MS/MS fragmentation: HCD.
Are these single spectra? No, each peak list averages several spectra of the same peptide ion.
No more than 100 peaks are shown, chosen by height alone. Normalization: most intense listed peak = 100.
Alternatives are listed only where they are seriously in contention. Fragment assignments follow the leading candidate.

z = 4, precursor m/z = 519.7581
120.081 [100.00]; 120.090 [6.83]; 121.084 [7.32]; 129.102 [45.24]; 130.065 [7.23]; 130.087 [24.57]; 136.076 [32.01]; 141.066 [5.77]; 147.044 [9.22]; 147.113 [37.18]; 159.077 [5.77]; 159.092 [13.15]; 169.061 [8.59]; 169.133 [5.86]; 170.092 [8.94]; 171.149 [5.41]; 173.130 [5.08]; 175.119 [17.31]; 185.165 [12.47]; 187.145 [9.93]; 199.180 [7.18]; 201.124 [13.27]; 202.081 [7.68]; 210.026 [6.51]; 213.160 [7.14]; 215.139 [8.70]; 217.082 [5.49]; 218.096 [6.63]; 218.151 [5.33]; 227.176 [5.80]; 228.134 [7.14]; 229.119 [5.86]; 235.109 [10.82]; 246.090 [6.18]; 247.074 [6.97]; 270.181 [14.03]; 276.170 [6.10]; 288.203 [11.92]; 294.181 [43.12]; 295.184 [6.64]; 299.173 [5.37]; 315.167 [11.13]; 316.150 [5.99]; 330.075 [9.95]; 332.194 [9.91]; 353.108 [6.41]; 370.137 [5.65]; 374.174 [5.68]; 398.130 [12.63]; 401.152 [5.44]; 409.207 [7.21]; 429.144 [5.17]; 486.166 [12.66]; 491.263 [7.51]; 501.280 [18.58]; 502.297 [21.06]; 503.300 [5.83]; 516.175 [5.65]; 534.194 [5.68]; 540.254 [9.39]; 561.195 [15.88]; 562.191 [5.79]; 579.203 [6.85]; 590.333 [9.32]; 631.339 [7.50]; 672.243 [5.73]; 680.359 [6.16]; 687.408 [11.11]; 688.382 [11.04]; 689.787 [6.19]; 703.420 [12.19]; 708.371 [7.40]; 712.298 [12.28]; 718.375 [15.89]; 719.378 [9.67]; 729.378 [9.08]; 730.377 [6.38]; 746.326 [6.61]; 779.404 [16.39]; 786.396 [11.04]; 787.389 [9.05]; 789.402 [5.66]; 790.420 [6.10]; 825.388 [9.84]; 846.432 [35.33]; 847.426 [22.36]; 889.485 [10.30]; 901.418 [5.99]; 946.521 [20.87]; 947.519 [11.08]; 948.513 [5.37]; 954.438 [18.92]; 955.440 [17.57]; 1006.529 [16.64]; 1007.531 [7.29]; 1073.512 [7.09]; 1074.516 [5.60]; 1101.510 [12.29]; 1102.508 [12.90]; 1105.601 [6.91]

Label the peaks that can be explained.
m/z 147.113: y1
m/z 218.151: y2
m/z 332.194: y3
m/z 502.297: y5
m/z 631.339: y6
m/z 718.375: y7
m/z 789.402: y8
m/z 846.432: y9
m/z 708.371: b6
m/z 129.102: y1-H2O
m/z 130.087: y1-NH3
m/z 201.124: y2-NH3
m/z 315.167: y3-NH3
m/z 299.173: int. LNA
m/z 120.081: F immonium
m/z 121.084: F immonium iso1
m/z 503.300: y5 iso1
m/z 719.378: y7 iso1
m/z 847.426: y9 iso1

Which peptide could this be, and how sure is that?
KVADFFM(+15.99)DFLGASEGLNAK
Confidence: 99%